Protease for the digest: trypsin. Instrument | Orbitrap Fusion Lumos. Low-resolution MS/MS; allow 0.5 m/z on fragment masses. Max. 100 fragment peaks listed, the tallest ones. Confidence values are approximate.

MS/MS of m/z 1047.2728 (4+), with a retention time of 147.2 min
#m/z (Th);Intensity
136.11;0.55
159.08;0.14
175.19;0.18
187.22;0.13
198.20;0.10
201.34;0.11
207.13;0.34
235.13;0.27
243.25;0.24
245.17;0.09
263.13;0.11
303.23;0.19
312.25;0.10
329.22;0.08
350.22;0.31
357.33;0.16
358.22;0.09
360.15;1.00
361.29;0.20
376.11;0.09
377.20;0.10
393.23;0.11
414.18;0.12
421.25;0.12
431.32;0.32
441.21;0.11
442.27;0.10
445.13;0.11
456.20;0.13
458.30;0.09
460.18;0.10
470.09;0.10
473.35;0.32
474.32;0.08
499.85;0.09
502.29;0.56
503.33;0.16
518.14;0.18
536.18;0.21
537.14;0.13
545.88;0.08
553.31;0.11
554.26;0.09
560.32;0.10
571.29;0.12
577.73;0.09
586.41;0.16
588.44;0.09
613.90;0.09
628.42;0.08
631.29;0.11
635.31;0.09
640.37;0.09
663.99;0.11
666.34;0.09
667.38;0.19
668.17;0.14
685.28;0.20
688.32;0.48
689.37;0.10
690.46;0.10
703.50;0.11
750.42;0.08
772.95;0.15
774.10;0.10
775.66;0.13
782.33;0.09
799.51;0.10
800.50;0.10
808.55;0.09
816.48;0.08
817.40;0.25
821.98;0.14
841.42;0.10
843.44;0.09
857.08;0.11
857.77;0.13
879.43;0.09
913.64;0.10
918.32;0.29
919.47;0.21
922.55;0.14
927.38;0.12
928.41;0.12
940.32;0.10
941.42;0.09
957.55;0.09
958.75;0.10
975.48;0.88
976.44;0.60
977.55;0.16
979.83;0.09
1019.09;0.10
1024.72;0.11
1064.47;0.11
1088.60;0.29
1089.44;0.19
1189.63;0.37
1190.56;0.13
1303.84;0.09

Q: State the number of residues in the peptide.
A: Peptide length = 37 residues.

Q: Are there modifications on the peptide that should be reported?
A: Negative.

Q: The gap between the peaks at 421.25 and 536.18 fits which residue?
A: The two peaks differ by 114.93; this matches aspartate (D), residue mass 115.03.

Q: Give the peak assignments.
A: immonium Y (136.11) | immonium W (159.08) | y1 (175.19) | a2 (207.13) | b2 (235.13) | y2 (303.23) | b3 (350.22) | a4 (393.23) | y3-NH3 (414.18) | b4 (421.25) | y3 (431.32) | y4 (502.29) | y4 iso1 (503.33) | b5 (536.18) | b6-H2O (631.29) | y5 (688.32) | y5 iso1 (689.37) | b14^2 or y13^2 (772.95) | y6 (817.40) | y7 (918.32) | y7 iso1 (919.47) | b17^2 (922.55) | y8 (975.48) | y8 iso1 (976.44) | y9 (1088.60) | y9 iso1 (1089.44) | y10 (1189.63) | y10 iso1 (1190.56)

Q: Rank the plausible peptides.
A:
#1 YADADLNDVTLHSEVSLPFDLLVNQNLTLGTEWAQQR	secure, 99%